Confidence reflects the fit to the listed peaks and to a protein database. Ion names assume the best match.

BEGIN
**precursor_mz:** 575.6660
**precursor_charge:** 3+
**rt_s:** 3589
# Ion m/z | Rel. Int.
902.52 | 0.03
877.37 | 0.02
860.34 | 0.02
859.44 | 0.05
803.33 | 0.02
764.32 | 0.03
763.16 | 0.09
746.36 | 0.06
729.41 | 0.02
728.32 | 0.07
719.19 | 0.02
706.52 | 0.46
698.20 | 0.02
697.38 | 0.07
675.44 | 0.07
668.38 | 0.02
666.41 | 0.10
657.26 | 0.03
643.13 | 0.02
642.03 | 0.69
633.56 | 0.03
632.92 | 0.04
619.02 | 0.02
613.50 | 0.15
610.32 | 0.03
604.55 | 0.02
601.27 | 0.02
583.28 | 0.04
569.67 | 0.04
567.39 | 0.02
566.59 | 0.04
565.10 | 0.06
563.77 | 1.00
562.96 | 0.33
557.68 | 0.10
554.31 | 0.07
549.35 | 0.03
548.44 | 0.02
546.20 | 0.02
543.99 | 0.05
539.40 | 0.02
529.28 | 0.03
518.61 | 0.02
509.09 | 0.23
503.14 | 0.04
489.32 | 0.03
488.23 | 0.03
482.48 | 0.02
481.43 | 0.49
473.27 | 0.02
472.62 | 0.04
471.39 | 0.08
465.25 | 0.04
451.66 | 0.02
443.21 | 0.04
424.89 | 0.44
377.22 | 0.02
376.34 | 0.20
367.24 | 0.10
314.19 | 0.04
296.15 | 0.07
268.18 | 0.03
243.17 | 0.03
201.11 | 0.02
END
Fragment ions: 376.34 = y1 +K(tmt); 367.24 = y2²⁺ +K(tmt); 424.89 = y3²⁺ +D; 481.43 = y4²⁺ +I; 562.96 = y5²⁺ +Y; 613.50 = y6²⁺ +T; 642.03 = y7²⁺ +G; 706.52 = y8²⁺ +E; 763.16 = y9²⁺ +I; 509.09 = y9³⁺; 201.11 = b2 +EA; 314.19 = b3 +I; 443.21 = b4 +E; 601.27 = b6 +GT; 877.37 = b8 +YI; 675.44 = b10²⁺ +DK(tmt); 296.15 = b3-H2O; 666.41 = b10-H2O²⁺; 377.22 = y1 M+1
Call: EAIEGTYIDK(tmt)K(tmt) 99%
Formula: C72[13C]8H131N15[15N]2O24; Error: -0.0 ppm; Bond coverage: 9 of 10; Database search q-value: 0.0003; From protein: Small ribosomal subunit protein uS17 (RPS11, P62280); Residues: 49-59; Taxon: Homo sapiens; Observed mass: 1723.976 Da; Residues the ladder does not order: E1-A2

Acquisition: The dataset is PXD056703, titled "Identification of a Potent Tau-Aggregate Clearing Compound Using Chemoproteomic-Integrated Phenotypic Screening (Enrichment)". The biological material was derived from Homo sapiens. Sample conditions: strain: SH-SY5Y; material: cell lysate; extract: streptavidin enrichment of probe-labelled proteins. Enzyme: trypsin. Setup: Orbitrap Fusion Lumos, CID. The fragment scans are low resolution (about ±0.5 m/z).